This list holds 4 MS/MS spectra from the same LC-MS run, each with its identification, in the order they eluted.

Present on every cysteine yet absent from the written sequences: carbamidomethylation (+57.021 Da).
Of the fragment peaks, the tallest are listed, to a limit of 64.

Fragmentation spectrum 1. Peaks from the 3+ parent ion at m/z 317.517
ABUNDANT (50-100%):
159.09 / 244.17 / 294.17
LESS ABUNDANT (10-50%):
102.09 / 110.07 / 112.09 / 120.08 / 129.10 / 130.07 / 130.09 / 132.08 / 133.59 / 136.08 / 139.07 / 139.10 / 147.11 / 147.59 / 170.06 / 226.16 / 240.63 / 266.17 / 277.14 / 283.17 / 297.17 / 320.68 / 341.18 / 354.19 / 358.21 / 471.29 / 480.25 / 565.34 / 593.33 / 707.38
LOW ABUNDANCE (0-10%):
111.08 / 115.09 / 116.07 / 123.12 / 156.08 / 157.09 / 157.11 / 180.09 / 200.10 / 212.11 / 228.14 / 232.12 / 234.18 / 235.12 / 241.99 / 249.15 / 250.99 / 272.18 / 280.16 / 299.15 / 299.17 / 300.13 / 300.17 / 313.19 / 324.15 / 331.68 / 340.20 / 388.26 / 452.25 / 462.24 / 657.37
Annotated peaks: y1 +K at 147.11; y2 +P at 244.17; y3 +N at 358.21; y4 +I at 471.29; y5 +W at 657.37; b2 +RH at 294.17; b2^2+ at 147.59; b3 +W at 480.25; b3^2+ at 240.63; b4 +I at 593.33; b4^2+ at 297.17; b5 +N at 707.38; b5^2+ at 354.19; y1-H2O at 129.10; y1-NH3 at 130.09; y2-H2O at 226.16; y3-H2O at 340.20; y3-NH3 at 341.18; y5-NH3^2+ at 320.68; b2-NH3 at 277.14; b2-NH3^2+ at 139.07; b3-H2O at 462.24; a2 at 266.17; a3 at 452.25; a4 at 565.34; internal-NP at 212.11; internal-IN at 228.14; internal-WI-CO at 272.18; internal-WI at 300.17; imm(H) at 110.07; imm(R-NH3) at 112.09; imm(W) at 159.09
Top candidate: RHWINPK
Confidence in the match: 98%
Monoisotopic mass: 949.5246 Da; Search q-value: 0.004; Termini: one end was not made by the enzyme

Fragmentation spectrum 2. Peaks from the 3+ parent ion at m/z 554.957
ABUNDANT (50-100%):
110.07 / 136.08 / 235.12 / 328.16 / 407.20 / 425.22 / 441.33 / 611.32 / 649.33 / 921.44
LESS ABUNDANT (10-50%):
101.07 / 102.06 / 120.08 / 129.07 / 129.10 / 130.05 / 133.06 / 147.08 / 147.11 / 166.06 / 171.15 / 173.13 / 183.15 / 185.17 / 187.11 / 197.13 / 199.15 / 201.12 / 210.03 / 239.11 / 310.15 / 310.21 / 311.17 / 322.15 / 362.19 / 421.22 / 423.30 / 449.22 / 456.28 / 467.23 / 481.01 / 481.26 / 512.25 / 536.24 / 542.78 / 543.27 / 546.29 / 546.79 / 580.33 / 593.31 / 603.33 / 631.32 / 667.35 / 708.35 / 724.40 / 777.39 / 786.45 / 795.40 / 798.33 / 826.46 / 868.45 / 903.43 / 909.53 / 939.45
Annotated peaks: y3 +HTA at 328.16; y4 +P at 425.22; y5 +S at 512.25; y6 +V at 611.32; y7 +I at 724.40; y9 +GS at 868.45; b4 at 467.23; b6 +SI at 667.35; b7 +Q at 795.40; b9 +GS at 939.45; y3-H2O at 310.15; y4-H2O at 407.20; y6-H2O at 593.31; y11-H2O^2+ at 546.29; y11-NH3^2+ at 546.79; b4-H2O at 449.22; b5-H2O at 536.24; b6-H2O at 649.33; b7-H2O at 777.39; b9-H2O at 921.44; a1 at 102.06; internal-SI-CO at 173.13; internal-VS at 187.11; internal-SI at 201.12; internal-PH at 235.12; internal-HT at 239.11; internal-SPH at 322.15; imm(Q) at 101.07; imm(H) at 110.07
Top candidate: ESIHSIQGSIVSPHTA
Confidence in the match: 99%
Monoisotopic mass: 1661.8373 Da; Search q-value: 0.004; Termini: one end was not made by the enzyme

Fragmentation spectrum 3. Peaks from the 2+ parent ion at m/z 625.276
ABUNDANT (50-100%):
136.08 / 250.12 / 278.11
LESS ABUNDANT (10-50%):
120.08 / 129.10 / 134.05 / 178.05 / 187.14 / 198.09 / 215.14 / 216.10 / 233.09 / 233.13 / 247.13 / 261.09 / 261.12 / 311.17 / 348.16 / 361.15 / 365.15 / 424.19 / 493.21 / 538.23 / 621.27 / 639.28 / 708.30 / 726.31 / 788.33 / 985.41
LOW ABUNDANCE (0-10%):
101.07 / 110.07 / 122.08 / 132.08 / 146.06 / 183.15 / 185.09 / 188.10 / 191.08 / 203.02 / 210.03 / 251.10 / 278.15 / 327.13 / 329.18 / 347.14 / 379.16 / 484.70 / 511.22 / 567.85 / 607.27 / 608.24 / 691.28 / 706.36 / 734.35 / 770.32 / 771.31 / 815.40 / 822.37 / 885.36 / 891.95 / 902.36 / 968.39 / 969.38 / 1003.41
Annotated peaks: y1 +D at 134.05; y2 +I at 247.13; b2 +NY at 278.11; b3 +S at 365.15; b6 +PYY at 788.33; b7 +N at 902.36; b8 +T at 1003.41; y5-H2O at 607.27; b2-NH3 at 261.09; b3-H2O at 347.14; b5-NH3 at 608.24; b6-H2O at 770.32; b6-NH3 at 771.31; b8-H2O at 985.41; a2 at 250.12; internal-SP at 185.09; internal-TI-CO at 187.14; internal-NT-CO at 188.10; internal-NT-H2O at 198.09; internal-TI at 215.14; internal-NT at 216.10; internal-YS-H2O at 233.09; internal-PY-CO at 233.13; internal-YS at 251.10; internal-PY at 261.12; internal-NTI-H2O at 311.17; internal-YY at 327.13; internal-NTI at 329.18; internal-YSP at 348.16; internal-YNT-H2O at 361.15; internal-YNT at 379.16; internal-PYY at 424.19; internal-YSPY at 511.22; internal-PYYN at 538.23; internal-PYYNT at 639.28; imm(Y) at 136.08
Top candidate: NYSPYYNTID
Confidence in the match: 99%
Monoisotopic mass: 1248.5299 Da; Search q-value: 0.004; Termini: one end was not made by the enzyme

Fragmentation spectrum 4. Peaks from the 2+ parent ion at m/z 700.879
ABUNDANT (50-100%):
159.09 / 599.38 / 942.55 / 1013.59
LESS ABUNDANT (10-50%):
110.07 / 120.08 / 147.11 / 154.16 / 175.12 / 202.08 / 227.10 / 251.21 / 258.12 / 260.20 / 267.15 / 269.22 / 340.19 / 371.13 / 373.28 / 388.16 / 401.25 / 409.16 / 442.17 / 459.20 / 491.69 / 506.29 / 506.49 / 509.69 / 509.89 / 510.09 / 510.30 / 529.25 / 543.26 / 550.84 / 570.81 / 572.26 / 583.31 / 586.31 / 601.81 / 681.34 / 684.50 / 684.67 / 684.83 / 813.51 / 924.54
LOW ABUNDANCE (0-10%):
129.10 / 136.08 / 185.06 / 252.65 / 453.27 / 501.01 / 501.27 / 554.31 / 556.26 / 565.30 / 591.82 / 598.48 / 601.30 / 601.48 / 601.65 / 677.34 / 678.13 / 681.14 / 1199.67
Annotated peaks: y1 +K at 147.11; y2 +L at 260.20; y3 +L at 373.28; y5 +PE at 599.38; y7 +LT at 813.51; y8 +E at 942.55; y9 +A at 1013.59; y10 +W at 1199.67; b2 +SN at 202.08; b3 +W at 388.16; b4 +A at 459.20; y1-H2O at 129.10; y8-H2O at 924.54; y10-NH3^2+ at 591.82; b2-NH3 at 185.06; b4-NH3 at 442.17; internal-PE at 227.10; internal-WA at 258.12; internal-PEL at 340.19; internal-PELL at 453.27; imm(W) at 159.09
Top candidate: SNWAELTPELLK
Confidence in the match: 99%
Monoisotopic mass: 1399.7347 Da; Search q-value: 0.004; Termini: one end was not made by the enzyme

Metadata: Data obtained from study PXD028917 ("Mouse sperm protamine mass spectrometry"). The sample comes from Mus musculus. The study looks for post-translational modifications on mouse protamine 1 to begin to understand the role of conserved non-arginine residues in sperm DNA compaction. Acid-extracted sperm protein was gel-separated, and the protamine band was digested with three different proteases, each analysed separately by LC-MS/MS. The sample: material: sperm; extract: acid-extracted protein, gel band of protamine 1 and 2. The proteins had been digested by trypsin. Mass spectrometer: Q Exactive.